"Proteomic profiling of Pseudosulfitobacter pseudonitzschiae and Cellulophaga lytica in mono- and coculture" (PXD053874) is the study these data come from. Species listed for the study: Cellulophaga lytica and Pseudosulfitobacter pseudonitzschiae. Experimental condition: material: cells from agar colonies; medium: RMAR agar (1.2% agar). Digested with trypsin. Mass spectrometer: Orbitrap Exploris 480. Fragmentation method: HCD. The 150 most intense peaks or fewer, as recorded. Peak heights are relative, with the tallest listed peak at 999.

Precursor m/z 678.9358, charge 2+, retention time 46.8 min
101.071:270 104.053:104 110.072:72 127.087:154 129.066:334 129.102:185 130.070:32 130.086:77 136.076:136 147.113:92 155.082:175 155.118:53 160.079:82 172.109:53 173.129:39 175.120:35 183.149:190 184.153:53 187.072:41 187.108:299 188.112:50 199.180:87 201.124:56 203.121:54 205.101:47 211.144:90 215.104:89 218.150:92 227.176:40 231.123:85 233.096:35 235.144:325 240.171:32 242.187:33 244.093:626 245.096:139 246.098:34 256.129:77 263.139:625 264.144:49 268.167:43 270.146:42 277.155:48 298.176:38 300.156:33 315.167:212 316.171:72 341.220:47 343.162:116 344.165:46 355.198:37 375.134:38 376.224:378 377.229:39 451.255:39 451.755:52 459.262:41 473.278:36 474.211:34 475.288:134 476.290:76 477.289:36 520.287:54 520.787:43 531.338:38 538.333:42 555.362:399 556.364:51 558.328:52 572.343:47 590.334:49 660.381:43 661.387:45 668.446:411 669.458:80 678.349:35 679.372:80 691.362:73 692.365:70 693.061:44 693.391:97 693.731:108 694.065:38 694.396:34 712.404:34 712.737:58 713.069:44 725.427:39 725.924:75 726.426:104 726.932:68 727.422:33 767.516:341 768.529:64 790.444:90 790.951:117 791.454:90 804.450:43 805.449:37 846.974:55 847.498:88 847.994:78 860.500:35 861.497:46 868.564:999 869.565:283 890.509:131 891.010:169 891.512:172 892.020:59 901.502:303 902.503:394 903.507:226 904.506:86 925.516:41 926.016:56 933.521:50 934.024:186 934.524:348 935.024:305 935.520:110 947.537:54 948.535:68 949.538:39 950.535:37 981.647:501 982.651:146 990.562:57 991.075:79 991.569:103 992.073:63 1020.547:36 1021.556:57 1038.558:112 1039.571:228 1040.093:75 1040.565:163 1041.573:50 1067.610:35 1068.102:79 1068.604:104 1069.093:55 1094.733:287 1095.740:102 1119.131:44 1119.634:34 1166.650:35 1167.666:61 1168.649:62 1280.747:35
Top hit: VYLITVLPLAVR
Match confidence: almost certain, 99%
Theoretical neutral mass: 1355.8541 Da
Precursor error: +2.2 ppm
Bond coverage: 7 of 11
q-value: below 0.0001
From protein: Helix-turn-helix domain protein (Celly_0860, F0RD05)
Protein positions: 112-123
Neutral mass: 1355.857 Da
Fragment annotation:
- 175.12: y1
- 555.36: y5
- 668.45: y6
- 767.52: y7
- 868.56: y8
- 981.65: y9
- 1094.73: y10
- 263.14: b2
- 376.22: b3
- 538.33: y5-NH3
- 572.34: b5-H2O
- 235.14: a2
- 136.08: Y immonium
- 264.14: b2 13C
- 377.23: b3 13C
- 556.36: y5 13C
- 869.57: y8 13C
- 982.65: y9 13C
- 1095.74: y10 13C